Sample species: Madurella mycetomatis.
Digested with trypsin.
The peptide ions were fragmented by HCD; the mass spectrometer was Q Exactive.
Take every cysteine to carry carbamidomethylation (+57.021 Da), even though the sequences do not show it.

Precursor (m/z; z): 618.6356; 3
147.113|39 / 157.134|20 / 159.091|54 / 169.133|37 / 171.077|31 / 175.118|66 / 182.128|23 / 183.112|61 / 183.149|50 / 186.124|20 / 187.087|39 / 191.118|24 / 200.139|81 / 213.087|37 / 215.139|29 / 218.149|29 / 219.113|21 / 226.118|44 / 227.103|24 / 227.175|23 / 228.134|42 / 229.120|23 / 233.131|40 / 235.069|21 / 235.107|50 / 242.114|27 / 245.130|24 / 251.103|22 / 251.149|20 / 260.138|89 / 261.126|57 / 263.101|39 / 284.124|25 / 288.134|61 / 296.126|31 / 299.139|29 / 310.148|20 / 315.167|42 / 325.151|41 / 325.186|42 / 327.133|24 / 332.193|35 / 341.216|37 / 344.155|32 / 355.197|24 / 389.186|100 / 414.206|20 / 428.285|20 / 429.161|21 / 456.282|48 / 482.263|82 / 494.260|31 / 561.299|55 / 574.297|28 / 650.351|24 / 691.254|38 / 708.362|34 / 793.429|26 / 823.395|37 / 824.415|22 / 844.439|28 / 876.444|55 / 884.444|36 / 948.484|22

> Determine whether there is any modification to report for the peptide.
No, nothing to report.

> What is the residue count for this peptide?
It contains 17 residues.

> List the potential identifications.
KVEVPDTDFDFASANAK (prob. 0.99)

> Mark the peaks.
m/z 200.139: y2-H2O
m/z 561.299: y6
m/z 456.282: b4
m/z 315.167: y3-NH3
m/z 147.113: y1
m/z 823.395: y8
m/z 884.444: b8
m/z 332.193: y3
m/z 708.362: y7
m/z 218.149: y2
m/z 650.351: b6-H2O
m/z 428.285: a4

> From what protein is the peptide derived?
Protein LSM14 B-B (MMYC01_201981, A0A175WFB3), residues 298 to 314.

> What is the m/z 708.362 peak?
m/z 708.362: y7, the last 7 residues (FASANAK), charge 1+.